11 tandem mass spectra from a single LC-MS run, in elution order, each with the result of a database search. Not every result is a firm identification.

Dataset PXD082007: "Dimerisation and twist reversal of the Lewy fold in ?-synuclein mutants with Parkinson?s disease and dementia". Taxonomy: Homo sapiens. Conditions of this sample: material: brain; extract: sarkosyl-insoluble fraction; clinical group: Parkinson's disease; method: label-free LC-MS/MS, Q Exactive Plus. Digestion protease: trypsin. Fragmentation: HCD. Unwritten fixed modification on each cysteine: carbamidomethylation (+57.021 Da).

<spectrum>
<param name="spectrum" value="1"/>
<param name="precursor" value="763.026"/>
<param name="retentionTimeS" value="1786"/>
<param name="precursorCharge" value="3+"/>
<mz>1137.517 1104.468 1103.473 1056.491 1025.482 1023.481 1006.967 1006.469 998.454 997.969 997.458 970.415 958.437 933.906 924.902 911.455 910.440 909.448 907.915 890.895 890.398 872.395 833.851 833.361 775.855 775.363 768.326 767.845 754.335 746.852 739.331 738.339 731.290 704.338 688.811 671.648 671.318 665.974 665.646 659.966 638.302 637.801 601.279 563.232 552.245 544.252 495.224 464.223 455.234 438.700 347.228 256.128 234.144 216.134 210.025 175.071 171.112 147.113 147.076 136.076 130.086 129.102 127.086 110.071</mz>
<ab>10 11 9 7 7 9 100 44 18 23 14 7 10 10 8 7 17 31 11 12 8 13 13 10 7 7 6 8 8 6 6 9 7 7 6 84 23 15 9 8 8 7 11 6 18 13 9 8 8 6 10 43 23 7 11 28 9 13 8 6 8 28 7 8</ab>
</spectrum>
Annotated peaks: 147.113 -> y1 +K | 234.144 -> y2 +S | 347.228 -> y3 +L | 909.448 -> y9 | 637.801 -> y12^2+ +HNN | 1006.469 -> y19^2+ | 671.318 -> y19^3+ | 704.338 -> y20^3+ +V | 175.071 -> b2 +SS | 688.811 -> b13^2+ | 129.102 -> y1-18 | 130.086 -> y1-17 | 216.134 -> y2-18 | 997.458 -> y19-18^2+ | 256.128 -> b3-18 | 147.076 -> a2 | 464.223 -> PTAGH internal | 495.224 -> YMLS internal | 601.279 -> PTAGHH internal | 110.071 -> H immonium | 136.076 -> Y immonium | 638.302 -> y12^2+ isotope | 671.648 -> y19^3+ isotope | 1006.967 -> y19^2+ isotope
Ranking:
- SSVPTAGHHHHNNPGGGYMLSK with an M+2 precursor (40%)
- SSVPTAGHHHHN(+0.98)NPGGGYMLSK with an M+1 precursor (40%)
- SSVPTAGHHHHNN(+0.98)PGGGYMLSK with an M+1 precursor (5%)
Protein match: Glutamate receptor ionotropic, NMDA 2B (GRIN2B, Q13224)

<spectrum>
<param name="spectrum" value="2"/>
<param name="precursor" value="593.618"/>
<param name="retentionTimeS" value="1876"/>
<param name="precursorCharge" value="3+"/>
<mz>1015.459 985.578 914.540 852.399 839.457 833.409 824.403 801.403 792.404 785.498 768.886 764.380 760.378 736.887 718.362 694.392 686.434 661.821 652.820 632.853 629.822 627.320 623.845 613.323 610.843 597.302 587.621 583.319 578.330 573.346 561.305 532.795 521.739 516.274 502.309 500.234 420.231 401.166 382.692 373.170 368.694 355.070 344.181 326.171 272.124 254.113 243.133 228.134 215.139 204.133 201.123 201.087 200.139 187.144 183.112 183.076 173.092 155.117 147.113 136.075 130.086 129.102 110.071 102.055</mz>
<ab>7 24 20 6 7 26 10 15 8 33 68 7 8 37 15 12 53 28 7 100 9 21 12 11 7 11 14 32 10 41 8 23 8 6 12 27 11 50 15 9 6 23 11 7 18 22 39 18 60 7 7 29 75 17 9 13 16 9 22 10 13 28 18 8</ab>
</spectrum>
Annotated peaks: 147.113 -> y1 +K | 852.399 -> y7 | 1015.459 -> y8 +Y | 627.320 -> b5 | 764.380 -> b6 +H | 382.692 -> b6^2+ | 521.739 -> b8^2+ +YN(+0.98) | 129.102 -> y1-18 | 130.086 -> y1-17 | 587.621 -> precursor-18^3+ | 102.055 -> E immonium | 110.071 -> H immonium | 136.075 -> Y immonium
Ranking:
- RQNLDHYN(+0.98)GKEFEK (50%)
- something unlisted (50%)

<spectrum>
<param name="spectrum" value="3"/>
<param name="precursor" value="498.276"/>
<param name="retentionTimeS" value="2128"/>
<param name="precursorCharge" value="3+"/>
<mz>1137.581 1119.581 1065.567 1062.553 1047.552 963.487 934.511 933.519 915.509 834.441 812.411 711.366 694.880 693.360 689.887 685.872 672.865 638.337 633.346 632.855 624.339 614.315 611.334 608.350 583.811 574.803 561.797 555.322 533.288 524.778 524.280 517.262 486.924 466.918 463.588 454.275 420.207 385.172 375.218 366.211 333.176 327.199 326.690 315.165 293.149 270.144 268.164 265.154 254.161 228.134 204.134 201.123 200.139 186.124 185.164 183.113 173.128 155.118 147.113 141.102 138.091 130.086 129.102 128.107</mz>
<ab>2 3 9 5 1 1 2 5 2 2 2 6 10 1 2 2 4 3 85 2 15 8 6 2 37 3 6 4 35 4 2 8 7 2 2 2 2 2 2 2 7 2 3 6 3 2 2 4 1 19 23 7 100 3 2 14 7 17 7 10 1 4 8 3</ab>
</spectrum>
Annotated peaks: 147.113 -> y1 +K | 204.134 -> y2 +G | 333.176 -> y3 +Q(+0.98) | 420.207 -> y4 +S | 517.262 -> y5 +P | 614.315 -> y6 +P | 711.366 -> y7 +P | 812.411 -> y8 +T | 1065.567 -> y10 +PR | 533.288 -> y10^2+ | 583.811 -> y11^2+ +T | 633.346 -> y12^2+ +V | 689.887 -> y13^2+ +I | 228.134 -> b2 +NI | 327.199 -> b3 +V | 129.102 -> y1-18 | 130.086 -> y1-17 | 186.124 -> y2-18 | 315.165 -> y3-18 | 693.360 -> y7-18 | 1047.552 -> y10-18 | 524.280 -> y10-18^2+ | 524.778 -> y10-17^2+ | 574.803 -> y11-18^2+ | 624.339 -> y12-18^2+ | 200.139 -> a2 | 173.128 -> VT-28 internal | 183.113 -> VT-18 internal | 201.123 -> VT internal | 254.161 -> PR internal | 454.275 -> VTPR internal
Ranking:
- NIVTPRTPPPSQ(+0.98)GK (99%)
Mods: deamidation on Q12; Elemental formula: C65H109N19O21; Protein match: Myelin basic protein (MBP, P02686)

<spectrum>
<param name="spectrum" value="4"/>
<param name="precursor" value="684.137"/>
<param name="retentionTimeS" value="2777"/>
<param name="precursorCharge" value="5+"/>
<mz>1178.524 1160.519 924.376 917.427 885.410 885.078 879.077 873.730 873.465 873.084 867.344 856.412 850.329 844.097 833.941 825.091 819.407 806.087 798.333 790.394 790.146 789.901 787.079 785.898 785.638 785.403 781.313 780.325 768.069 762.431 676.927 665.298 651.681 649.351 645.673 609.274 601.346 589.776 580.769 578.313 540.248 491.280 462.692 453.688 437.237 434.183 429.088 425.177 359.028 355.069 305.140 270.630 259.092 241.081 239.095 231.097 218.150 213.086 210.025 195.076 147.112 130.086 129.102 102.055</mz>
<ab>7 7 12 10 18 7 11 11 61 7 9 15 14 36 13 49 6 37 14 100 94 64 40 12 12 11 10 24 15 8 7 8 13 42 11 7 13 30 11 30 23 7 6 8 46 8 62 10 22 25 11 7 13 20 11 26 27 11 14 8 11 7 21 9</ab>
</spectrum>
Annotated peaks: 147.112 -> y1 +K | 218.150 -> y2 +A | 491.280 -> y5 +SSV | 578.313 -> y6 +S | 649.351 -> y7 +A | 762.431 -> y8 +L | 833.941 -> y19^2+ | 645.673 -> y22^3+ +NPG | 768.069 -> y26^3+ | 787.079 -> y27^3+ +G | 806.087 -> y28^3+ +G | 825.091 -> y29^3+ +G | 844.097 -> y30^3+ +G | 259.092 -> b2 +EE | 798.333 -> b8 | 885.078 -> b31^3+ | 129.102 -> y1-18 | 130.086 -> y1-17 | 241.081 -> b2-18 | 665.298 -> b7-18 | 780.325 -> b8-18 | 781.313 -> b8-17 | 434.183 -> b9-18^2+ | 924.376 -> b10-18 | 462.692 -> b10-18^2+ | 102.055 -> a1 | 231.097 -> a2 | 540.248 -> PRGGGD internal | 885.410 -> b31^3+ isotope
Ranking:
- EEPRGGGDSGGGGGGRPNPGPPRAAGPGGGSLASSSVAK with an M+2 precursor (90%)
Mods: none; Elemental formula: C138H224N50O52; Protein match: APC membrane recruitment protein 2 (AMER2, Q8N7J2)

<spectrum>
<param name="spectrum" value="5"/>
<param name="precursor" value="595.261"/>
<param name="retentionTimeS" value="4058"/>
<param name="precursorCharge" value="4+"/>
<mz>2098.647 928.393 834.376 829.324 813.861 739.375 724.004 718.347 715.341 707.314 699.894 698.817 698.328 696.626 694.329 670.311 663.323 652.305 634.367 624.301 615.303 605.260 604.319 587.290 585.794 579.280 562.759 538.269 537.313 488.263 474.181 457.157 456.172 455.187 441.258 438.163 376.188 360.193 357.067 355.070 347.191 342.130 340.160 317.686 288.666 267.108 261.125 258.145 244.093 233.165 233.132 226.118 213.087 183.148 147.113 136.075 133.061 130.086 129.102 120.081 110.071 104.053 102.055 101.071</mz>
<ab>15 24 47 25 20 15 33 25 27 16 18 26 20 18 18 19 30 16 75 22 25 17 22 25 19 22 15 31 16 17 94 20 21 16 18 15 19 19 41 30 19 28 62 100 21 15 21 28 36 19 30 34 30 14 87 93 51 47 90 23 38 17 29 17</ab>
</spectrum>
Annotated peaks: 147.113 -> y1 +K | 537.313 -> y4 +RSF | 634.367 -> y5 +P | 317.686 -> y5^2+ | 670.311 -> y11^2+ | 698.817 -> y12^2+ +G | 441.258 -> b4 | 604.319 -> b5 +Y | 834.376 -> b7 +DD | 129.102 -> y1-18 | 130.086 -> y1-17 | 120.081 -> b2-17^2+ | 587.290 -> b5-17 | 488.263 -> PRSF internal | 101.071 -> Q immonium | 102.055 -> E immonium | 104.053 -> M immonium | 136.075 -> Y immonium
Ranking:
- VRGQYDDM(+15.99)GENMTDDPRSFK with an M+1 precursor (80%)
- VRGQYDDMGENM(+15.99)TDDPRSFK with an M+1 precursor (10%)
Protein match: Protein piccolo (PCLO, Q9Y6V0)

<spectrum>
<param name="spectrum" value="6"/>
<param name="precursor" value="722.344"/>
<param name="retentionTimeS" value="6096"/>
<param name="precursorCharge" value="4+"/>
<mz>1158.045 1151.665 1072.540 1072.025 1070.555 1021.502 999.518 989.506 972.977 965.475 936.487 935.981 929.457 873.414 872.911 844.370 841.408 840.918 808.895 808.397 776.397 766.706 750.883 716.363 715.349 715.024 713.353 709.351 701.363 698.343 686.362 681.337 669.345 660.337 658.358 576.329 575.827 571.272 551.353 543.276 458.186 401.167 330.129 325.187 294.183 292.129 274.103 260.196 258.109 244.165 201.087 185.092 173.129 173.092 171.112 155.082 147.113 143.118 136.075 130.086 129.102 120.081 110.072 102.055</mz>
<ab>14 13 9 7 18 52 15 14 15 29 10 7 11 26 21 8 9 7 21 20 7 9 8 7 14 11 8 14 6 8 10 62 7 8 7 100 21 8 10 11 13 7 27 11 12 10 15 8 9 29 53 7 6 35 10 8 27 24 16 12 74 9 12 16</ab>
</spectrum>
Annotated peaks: 147.113 -> y1 +K | 936.487 -> y8 | 686.362 -> y13^2+ | 750.883 -> y14^2+ +E | 808.397 -> y15^2+ +D | 872.911 -> y16^2+ +E | 929.457 -> y17^2+ +L | 972.977 -> y18^2+ +S | 1021.502 -> y19^2+ +P | 681.337 -> y19^3+ | 1072.025 -> y20^2+ +T | 715.024 -> y20^3+ | 1158.045 -> y22^2+ +GD | 201.087 -> b2 +AE | 330.129 -> b3 +E | 401.167 -> b4 +A | 458.186 -> b5 +G | 571.272 -> b6 +I | 844.370 -> b9 +GDT | 129.102 -> y1-18 | 130.086 -> y1-17 | 776.397 -> y15-64^2+ | 840.918 -> y16-64^2+ | 989.506 -> y19-64^2+ | 173.092 -> a2 | 543.276 -> a6 | 258.109 -> EAG internal | 274.103 -> GDT internal | 102.055 -> E immonium | 110.072 -> H immonium | 808.895 -> y15^2+ isotope | 873.414 -> y16^2+ isotope
Ranking:
- AEEAGIGDTPSLEDEAAGHVTQARM(+15.99)VSK with an M+1 precursor (99%)
Mods: oxidation on M25; Elemental formula: C118H193N35O47S

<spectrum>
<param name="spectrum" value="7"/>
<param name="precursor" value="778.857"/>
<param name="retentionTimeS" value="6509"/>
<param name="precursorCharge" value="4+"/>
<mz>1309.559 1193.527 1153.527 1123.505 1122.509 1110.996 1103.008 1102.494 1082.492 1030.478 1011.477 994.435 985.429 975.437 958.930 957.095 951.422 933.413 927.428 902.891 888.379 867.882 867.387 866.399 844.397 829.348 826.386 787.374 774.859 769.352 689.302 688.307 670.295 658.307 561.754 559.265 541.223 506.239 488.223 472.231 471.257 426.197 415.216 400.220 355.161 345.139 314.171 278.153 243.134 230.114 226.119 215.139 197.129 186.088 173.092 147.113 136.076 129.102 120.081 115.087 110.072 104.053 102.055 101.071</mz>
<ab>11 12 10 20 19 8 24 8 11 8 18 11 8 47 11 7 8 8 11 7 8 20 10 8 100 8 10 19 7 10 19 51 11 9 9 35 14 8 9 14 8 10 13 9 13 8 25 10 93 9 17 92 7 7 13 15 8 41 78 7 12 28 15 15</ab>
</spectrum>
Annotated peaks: 147.113 -> y1 +K | 278.153 -> y2 +M | 472.231 -> y4 +GH | 559.265 -> y5 +S | 688.307 -> y6 +E | 787.374 -> y7 +V | 844.397 -> y8 +G | 975.437 -> y9 +M | 488.223 -> y9^2+ | 1122.509 -> y10 +F | 561.754 -> y10^2+ | 1193.527 -> y11 +A | 867.387 -> y16^2+ | 902.891 -> y17^2+ +A | 1102.494 -> y21^2+ | 243.134 -> b2 +LE | 314.171 -> b3 +A | 415.216 -> b4 +T | 658.307 -> b6 +QD | 958.930 -> b18^2+ | 994.435 -> b19^2+ +A | 129.102 -> y1-18 | 670.295 -> y6-18 | 769.352 -> y7-18 | 826.386 -> y8-18 | 888.379 -> b8-18 | 985.429 -> b9-18 | 215.139 -> a2 | 173.092 -> AT internal | 226.119 -> PQ internal | 230.114 -> TQ internal | 345.139 -> TQD internal | 355.161 -> PQE internal | 400.220 -> PSSK internal | 426.197 -> APQE internal | 471.257 -> PSSKA internal | 541.223 -> PQEAD internal | 101.071 -> Q immonium | 102.055 -> E immonium | 104.053 -> M immonium | 110.072 -> H immonium | 120.081 -> F immonium | 867.882 -> y16^2+ isotope | 1123.505 -> y10 isotope
Ranking:
- LEATQDM(+15.99)TPSSKAPQEADAFMGVESGHMK with an M+3 precursor (95%)
Mods: oxidation on M7; Elemental formula: C129H205N35O48S3; Protein match: Microtubule-associated protein 2 (MAP2, P11137)

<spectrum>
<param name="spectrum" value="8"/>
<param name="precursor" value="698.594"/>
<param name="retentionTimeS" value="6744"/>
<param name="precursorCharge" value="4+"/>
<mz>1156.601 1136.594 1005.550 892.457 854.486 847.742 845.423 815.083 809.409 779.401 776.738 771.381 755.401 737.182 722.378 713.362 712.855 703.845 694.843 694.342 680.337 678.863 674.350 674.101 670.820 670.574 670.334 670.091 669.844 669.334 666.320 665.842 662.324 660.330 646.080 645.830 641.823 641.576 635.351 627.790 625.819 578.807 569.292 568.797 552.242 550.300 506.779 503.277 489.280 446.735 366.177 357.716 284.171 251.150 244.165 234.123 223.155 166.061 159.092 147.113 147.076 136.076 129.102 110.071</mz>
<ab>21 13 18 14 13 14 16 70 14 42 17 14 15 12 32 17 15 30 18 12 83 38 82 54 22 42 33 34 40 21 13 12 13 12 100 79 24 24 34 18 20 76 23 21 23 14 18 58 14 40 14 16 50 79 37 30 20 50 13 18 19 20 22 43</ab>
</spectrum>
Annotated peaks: 147.113 -> y1 +K | 244.165 -> y2 +P | 357.716 -> y6^2+ | 627.790 -> y12^2+ | 847.742 -> y23^3+ | 251.150 -> b2 +IH | 366.177 -> b3 +D | 892.457 -> b7 | 446.735 -> b7^2+ | 1005.550 -> b8 +L | 503.277 -> b8^2+ | 1136.594 -> b9 +M | 568.797 -> b9^2+ | 625.819 -> b10^2+ +N | 669.334 -> b11^2+ +S | 712.855 -> b12^2+ +S | 129.102 -> y1-18 | 854.486 -> y8-98 | 506.779 -> y10-98^2+ | 550.300 -> y11-98^2+ | 1156.601 -> y12-98 | 578.807 -> y12-98^2+ | 678.863 -> y14-98^2+ | 722.378 -> y15-98^2+ | 779.401 -> y16-98^2+ | 660.330 -> b11-18^2+ | 703.845 -> b12-18^2+ | 223.155 -> a2 | 674.101 -> precursor-98^4+ | 694.342 -> precursor-17^4+ | 110.071 -> H immonium | 674.350 -> precursor-98^4+ isotope | 713.362 -> b12^2+ isotope
Ranking:
- IHDLREQLMNSSLGSGTAS(+79.97)LRSNPK (55%)
- IHDLREQLMNSSLGSGTASLRS(+79.97)NPK (30%)
- IHDLREQLMNSSLGSGT(+79.97)ASLRSNPK (5%)
Protein match: Disks large homolog 4 (DLG4, P78352)

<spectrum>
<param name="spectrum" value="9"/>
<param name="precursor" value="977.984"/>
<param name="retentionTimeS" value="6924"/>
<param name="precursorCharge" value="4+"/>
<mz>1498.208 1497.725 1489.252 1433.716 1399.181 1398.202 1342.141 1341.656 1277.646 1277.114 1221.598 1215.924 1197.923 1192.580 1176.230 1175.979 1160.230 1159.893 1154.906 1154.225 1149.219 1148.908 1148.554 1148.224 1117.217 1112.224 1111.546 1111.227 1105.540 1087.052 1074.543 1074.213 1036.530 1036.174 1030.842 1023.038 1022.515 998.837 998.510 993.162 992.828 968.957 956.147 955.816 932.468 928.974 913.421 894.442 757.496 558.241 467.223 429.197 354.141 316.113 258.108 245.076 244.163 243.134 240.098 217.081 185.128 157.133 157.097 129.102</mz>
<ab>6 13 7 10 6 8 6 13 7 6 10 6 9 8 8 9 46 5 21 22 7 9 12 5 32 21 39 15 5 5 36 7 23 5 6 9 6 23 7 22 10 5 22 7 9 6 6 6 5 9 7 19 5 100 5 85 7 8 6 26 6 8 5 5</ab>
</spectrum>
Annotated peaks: 244.163 -> y2 +PK | 757.496 -> y6 | 1023.038 -> y17^2+ | 1087.052 -> y18^2+ +Q | 1277.114 -> y21^2+ +ENH | 1341.656 -> y22^2+ +E | 1398.202 -> y23^2+ +L | 932.468 -> y23^3+ | 1433.716 -> y24^2+ +A | 956.147 -> y24^3+ | 1497.725 -> y25^2+ +Q | 998.837 -> y25^3+ | 1036.530 -> y26^3+ +I | 1074.543 -> y27^3+ +N | 1117.217 -> y28^3+ +Q | 1160.230 -> y29^3+ +E | 1197.923 -> y30^3+ +L | 1221.598 -> y31^3+ +A | 245.076 -> b2 +DE | 316.113 -> b3 +A | 429.197 -> b4 +L | 558.241 -> b5 +E | 913.421 -> b8 +QNI | 129.102 -> y1-18 | 1489.252 -> y25-17^2+ | 217.081 -> a2 | 157.133 -> AL-28 internal | 185.128 -> AL internal | 240.098 -> EQ-18 internal | 243.134 -> LE internal | 258.108 -> EQ internal
Ranking:
- DEALEQNIQALEENHQTQEQESLVQ(+0.98)EDKTRKPK with an M+2 precursor (30%)
- DEALEQNIQALEENHQTQEQ(+0.98)ESLVQEDKTRKPK with an M+2 precursor (25%)
- DEALEQNIQALEENHQTQ(+0.98)EQESLVQEDKTRKPK with an M+2 precursor (20%)
- DEALEQNIQALEENHQ(+0.98)TQEQESLVQEDKTRKPK with an M+2 precursor (5%)
- something unlisted (20%)
Protein match: Microtubule-associated protein 1A (MAP1A, P78559)

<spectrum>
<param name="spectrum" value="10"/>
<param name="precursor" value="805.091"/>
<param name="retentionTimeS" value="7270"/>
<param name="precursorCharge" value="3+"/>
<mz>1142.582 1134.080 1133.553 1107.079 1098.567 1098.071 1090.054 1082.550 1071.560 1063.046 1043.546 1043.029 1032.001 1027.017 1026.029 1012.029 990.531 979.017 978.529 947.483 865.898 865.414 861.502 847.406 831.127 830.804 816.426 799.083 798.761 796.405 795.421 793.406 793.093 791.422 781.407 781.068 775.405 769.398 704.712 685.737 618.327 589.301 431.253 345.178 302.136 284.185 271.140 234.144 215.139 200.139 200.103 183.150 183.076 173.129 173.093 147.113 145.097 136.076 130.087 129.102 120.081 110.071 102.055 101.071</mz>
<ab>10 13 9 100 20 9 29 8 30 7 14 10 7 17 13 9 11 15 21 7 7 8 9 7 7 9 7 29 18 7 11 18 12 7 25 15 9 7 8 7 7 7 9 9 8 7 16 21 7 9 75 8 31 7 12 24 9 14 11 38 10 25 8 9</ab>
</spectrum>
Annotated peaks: 147.113 -> y1 +K | 234.144 -> y2 +S | 861.502 -> y7 | 431.253 -> y7^2+ | 990.531 -> y8 +E | 978.529 -> y17^2+ | 1071.560 -> y19^2+ +GE | 1107.079 -> y20^2+ +A | 200.103 -> b2 +AQ | 271.140 -> b3 +A | 769.398 -> b8 | 1026.029 -> b19^2+ | 1090.054 -> b20^2+ +Q | 129.102 -> y1-18 | 130.087 -> y1-17 | 345.178 -> y3-17 | 173.093 -> y3-17^2+ | 1063.046 -> y19-17^2+ | 1098.071 -> y20-18^2+ | 1098.567 -> y20-17^2+ | 183.076 -> b2-17 | 799.083 -> precursor-17^3+ | 101.071 -> Q immonium | 102.055 -> E immonium
Ranking:
- AQAGEGVRPSPMQLELRMVQSK with an M+1 precursor (90%)
Mods: none; Elemental formula: C101H174N32O32S2; Protein match: Pyridoxal kinase (PDXK, O00764)

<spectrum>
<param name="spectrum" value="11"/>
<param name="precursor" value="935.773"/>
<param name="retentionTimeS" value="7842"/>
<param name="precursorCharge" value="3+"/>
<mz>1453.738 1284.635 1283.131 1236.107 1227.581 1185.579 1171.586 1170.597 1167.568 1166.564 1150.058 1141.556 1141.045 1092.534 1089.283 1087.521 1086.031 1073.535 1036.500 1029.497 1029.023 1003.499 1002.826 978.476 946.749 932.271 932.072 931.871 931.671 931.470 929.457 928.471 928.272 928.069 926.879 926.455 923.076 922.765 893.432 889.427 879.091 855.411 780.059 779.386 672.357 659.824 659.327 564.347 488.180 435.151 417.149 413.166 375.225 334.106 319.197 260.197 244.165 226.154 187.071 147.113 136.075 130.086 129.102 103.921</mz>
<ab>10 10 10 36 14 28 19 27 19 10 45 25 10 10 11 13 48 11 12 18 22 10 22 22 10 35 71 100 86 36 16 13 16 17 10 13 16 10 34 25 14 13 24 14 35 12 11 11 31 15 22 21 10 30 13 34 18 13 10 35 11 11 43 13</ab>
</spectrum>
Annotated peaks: 147.113 -> y1 +K | 260.197 -> y2 +I | 375.225 -> y3 +D | 672.357 -> y6 +PAE | 893.432 -> y16^2+ | 978.476 -> y18^2+ +GI | 1029.023 -> y19^2+ +T | 1086.031 -> y20^2+ +N | 1150.058 -> y21^2+ +Q | 1185.579 -> y22^2+ +A | 1236.107 -> y23^2+ +T | 187.071 -> b2 +DA | 334.106 -> b3 +M(+15.99) | 435.151 -> b4 +T | 129.102 -> y1-18 | 130.086 -> y1-17 | 1141.045 -> y21-18^2+ | 1141.556 -> y21-17^2+ | 1227.581 -> y23-17^2+ | 417.149 -> b4-18 | 488.180 -> b5-18 | 413.166 -> PAED internal | 136.075 -> Y immonium
Ranking:
- DAM(+15.99)TAQNTGISTLYRN(+0.98)SYGAPAEDIK with an M+1 precursor (90%)
Mods: oxidation on M3 and deamidation on N16; Elemental formula: C118H186N32O45S; Protein match: Catenin delta-2 (CTNND2, Q9UQB3)